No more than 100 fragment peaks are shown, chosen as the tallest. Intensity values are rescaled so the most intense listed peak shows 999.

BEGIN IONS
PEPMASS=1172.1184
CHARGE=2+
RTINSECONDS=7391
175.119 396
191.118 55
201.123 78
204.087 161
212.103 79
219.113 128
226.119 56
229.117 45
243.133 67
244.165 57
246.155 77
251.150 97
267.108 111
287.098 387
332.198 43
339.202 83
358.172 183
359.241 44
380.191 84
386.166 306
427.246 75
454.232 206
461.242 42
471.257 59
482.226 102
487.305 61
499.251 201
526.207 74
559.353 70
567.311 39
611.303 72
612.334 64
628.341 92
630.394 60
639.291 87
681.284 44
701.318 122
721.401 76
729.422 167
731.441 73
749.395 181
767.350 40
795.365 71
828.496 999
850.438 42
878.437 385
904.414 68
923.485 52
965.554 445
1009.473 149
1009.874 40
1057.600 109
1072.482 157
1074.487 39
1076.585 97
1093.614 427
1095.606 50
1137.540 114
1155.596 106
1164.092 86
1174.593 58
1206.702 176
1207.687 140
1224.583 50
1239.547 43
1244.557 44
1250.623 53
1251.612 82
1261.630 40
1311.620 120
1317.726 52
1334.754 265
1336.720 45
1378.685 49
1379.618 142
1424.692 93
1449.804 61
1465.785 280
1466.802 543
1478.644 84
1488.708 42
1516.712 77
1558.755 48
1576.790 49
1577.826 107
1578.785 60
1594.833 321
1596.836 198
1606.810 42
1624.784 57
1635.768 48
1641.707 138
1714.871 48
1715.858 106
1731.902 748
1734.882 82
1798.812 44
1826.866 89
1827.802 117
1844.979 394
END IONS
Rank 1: DGNVLLHEMQIQHPTASLIAR (prob. 99%)
Formula: C101H167N31O31S
Calculated monoisotopic mass: 2342.2165 Da
Mass error: +2.5 ppm
Matched intensity: 60%
Bonds covered: 17 of 20
Species: Schistosoma mansoni
Measured neutral mass: 2342.222 Da
Residues whose order the peaks leave open: D1-N3, S17-L18
Fragment ions: y1 at 175.12 | internal SL at 201.12 | y2 at 246.16 | internal LH at 251.15 | internal HE at 267.11 | b3 at 287.10 | a4 at 358.17 | y3 at 359.24 | internal LHE at 380.19 | b4 at 386.17 | a5 at 471.26 | b5-NH3 at 482.23 | b5 at 499.25 | internal HEMQ at 526.21 | y5 at 559.35 | b6 at 612.33 | y6 at 630.39 | a7 at 721.40 | y7 at 731.44 | b7 at 749.40 | y8 at 828.50 | a8 at 850.44 | b8 at 878.44 | y9 at 965.55 | b9 at 1009.47 | y10-NH3 at 1076.59 | y10 at 1093.61 | b10 at 1137.54 | y11 at 1206.70 | b11 at 1250.62 | y12-NH3 at 1317.73 | y12 at 1334.75 | b12 at 1378.69 | y13 at 1465.79 | y14-NH3 at 1577.83 | y14 at 1594.83 | y15-NH3 at 1714.87 | y15 at 1731.90 | y16 at 1844.98

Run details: The analysed material came from Schistosoma mansoni. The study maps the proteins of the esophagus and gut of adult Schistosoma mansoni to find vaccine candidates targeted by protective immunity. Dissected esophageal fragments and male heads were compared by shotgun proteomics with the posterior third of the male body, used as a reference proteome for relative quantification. Enzyme: trypsin.